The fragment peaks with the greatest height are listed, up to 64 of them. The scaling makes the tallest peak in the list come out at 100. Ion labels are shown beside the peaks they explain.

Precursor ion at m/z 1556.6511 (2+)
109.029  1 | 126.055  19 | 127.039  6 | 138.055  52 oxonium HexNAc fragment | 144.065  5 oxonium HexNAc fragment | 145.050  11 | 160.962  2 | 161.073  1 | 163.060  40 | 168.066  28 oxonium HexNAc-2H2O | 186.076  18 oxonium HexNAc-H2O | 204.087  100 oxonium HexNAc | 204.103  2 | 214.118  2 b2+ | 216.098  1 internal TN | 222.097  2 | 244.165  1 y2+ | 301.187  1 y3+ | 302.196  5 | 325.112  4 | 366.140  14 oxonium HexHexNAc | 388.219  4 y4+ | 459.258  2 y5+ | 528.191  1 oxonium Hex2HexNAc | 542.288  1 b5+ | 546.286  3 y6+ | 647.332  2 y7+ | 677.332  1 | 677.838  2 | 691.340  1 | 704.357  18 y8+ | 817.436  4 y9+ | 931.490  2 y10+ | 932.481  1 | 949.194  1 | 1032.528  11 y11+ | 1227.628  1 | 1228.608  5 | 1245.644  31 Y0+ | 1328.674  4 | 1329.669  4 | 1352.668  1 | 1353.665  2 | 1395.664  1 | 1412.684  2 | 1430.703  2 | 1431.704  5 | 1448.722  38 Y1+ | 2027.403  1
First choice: N(+1864.63)VTNIGTSASGPK isolated at M+2
Reliability: very likely, 90%
PTMs: an N-glycan of composition HexNAc2Hex9 on N1; Elemental formula: C121H204N18O75; Intensity explained: 72%; Protein: SAP domain-containing protein (PHATRDRAFT_43037, B7FQE7); Location: 451-463; Precursor neutral mass: 3111.288 Da (M+2 peak); Residues whose order the peaks leave open: N1-V2, P12-K13

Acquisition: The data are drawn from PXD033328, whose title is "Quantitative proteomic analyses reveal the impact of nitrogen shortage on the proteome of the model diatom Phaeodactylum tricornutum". The sample originates from Phaeodactylum tricornutum. Sample details: strain: Pt1 CCMP2561; material: cells; time: 7 days. Proteins were digested with trypsin. The spectra come from Q Exactive HF, and fragmentation was by HCD.